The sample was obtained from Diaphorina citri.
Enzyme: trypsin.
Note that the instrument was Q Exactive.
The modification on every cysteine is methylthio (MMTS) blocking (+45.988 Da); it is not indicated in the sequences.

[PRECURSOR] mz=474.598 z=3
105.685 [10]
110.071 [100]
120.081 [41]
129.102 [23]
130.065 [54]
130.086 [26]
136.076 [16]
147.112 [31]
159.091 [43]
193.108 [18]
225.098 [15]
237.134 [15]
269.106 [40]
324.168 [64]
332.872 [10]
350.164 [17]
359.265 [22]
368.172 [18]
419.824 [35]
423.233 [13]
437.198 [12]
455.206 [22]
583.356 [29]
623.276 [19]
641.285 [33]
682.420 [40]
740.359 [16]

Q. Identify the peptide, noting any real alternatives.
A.
  HMVSWVVSHVLK (confidence 99%)

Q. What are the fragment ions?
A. y1 147.11, y3 359.27, y5 583.36, y6 682.42, b2 269.11, b3 368.17, b4 455.21, b5 641.29, b6 740.36, y1-H2O 129.10, y1-NH3 130.09, b3-H2O 350.16, b4-H2O 437.20, b5-H2O 623.28, internal SH 225.10, internal HV 237.13, internal VSH 324.17, internal VVSH 423.23, immonium H 110.07, immonium W 159.09

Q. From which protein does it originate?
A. ATP synthase subunit b (Q0PXW9), residues 213 to 224 (shared; other genes: 1).